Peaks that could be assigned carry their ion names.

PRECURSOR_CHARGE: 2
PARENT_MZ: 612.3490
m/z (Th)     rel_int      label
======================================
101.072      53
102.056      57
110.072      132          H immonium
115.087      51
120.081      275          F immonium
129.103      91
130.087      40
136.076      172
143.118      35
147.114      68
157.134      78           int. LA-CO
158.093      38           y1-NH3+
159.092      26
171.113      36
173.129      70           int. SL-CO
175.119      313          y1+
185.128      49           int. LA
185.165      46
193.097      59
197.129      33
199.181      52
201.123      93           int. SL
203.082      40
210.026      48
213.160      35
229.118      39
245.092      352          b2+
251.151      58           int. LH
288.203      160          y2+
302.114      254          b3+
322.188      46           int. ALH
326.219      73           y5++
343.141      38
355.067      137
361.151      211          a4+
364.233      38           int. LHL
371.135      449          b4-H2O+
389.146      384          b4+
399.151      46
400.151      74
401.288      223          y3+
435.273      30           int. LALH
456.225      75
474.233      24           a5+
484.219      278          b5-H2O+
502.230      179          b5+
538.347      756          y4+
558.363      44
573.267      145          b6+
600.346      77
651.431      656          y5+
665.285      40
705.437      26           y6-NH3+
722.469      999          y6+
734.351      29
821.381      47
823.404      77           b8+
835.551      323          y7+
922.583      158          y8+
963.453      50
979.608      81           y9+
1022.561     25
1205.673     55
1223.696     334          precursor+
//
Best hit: FN[-17.0265]GSLALHLLR, more likely than not
Observed mass: 1222.683 Da

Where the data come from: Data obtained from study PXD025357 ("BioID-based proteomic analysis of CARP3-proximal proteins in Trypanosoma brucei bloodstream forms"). Biological source: Trypanosoma brucei. Experimental condition: material: cells; time: bloodstream form. The digest was prepared with trypsin. Spectra from Q Exactive. Processing: isotope clusters collapsed and converted to charge 1; other peaks left as measured.